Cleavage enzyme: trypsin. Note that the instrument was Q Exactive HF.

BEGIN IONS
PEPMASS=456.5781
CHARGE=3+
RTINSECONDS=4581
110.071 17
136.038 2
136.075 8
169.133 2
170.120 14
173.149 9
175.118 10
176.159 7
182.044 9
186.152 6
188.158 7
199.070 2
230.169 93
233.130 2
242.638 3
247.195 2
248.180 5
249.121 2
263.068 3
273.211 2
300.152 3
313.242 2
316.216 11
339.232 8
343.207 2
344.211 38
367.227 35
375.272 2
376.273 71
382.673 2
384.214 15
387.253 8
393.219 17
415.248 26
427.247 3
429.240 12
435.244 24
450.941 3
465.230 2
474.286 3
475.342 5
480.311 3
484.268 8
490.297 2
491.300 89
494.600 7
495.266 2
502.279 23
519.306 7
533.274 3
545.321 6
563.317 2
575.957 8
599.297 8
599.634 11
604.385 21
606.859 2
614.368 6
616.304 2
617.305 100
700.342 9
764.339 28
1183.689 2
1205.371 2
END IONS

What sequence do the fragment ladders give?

A neutral mass of 1366.712 Da follows from the precursor at m/z 456.5781 with charge 3+.

Start at 19.018 (water plus a proton) and follow the y series from the C-terminus:
y1 376.273: +357.255 = K(+229.16)
y2 491.300: +115.027 = D
y3 604.385: +113.085 = L/I
From the final y ion to the full peptide (MH+): 763.33 = a stretch that the mass alone does not identify

Stepping through the b ions from the N-terminus, beginning from a proton (1.007):
b1 344.211: +343.204 = N with the terminal +229.16
b2 415.248: +71.037 = A
b3 502.279: +87.031 = S
b4 617.305: +115.026 = D
b5 764.339: +147.034 = M(+15.99)
Final b -> MH+ less water: 585.37 = a stretch that the mass alone does not identify

The spectrum is assigned to (+229.16)-NASDM(+15.99)IDK(+229.16), calculated mass 1366.717 Da. Caveat: nothing in these steps tells L from I.

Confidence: secure
Labelled peaks: y_1 at 376.273 | y_2 at 491.300 | y_3 at 604.385 | b_1 at 344.211 | b_2 at 415.248 | b_3 at 502.279 | b_4 at 617.305 | b_5 at 764.339 | b_3-H2O at 484.268 | b_4-H2O at 599.297 | b_5-CH4SO at 700.342 | a_1 at 316.216 | a_2 at 387.253 | a_3 at 474.286 | precursor-CH4SO+++ at 435.244 | internal DM(+15.99) at 263.068 | tag ion at 230.169